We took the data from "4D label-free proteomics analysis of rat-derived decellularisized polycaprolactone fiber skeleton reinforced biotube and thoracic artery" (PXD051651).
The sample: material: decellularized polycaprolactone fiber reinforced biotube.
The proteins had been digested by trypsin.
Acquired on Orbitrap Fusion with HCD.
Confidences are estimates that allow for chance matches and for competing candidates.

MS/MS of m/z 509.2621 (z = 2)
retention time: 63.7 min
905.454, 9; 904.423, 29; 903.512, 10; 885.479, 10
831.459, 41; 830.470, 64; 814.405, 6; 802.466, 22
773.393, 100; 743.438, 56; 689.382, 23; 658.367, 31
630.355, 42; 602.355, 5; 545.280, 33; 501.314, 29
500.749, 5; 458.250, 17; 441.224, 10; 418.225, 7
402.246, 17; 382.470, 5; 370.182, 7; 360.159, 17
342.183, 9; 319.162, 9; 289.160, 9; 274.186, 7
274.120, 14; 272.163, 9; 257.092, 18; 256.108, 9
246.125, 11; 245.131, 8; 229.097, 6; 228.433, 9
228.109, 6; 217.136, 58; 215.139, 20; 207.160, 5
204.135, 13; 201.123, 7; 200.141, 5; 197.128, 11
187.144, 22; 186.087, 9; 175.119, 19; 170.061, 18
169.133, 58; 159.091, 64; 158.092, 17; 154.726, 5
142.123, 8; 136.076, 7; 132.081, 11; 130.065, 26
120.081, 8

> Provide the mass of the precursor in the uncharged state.
It comes to 1016.510 Da, via (m/z − 1.00728) × 2.

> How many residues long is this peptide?
8 residues.

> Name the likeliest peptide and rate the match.
LMDLSPWR, high

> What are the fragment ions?
175.12: y1+
458.25: y3+
545.28: y4+
658.37: y5+
773.39: y6+
904.42: y7+
245.13: b2+
360.16: b3+
158.09: y1-NH3+
441.22: y3-NH3+
217.14: a2+
500.75: precursor-NH3++
159.09: W immonium

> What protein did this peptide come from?
Vitamin K-dependent gamma-carboxylase (Ggcx, O88496), residues 506 to 513.

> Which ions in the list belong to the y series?
y1, y3, y4, y5, y6 and y7.

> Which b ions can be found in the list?
b2 and b3.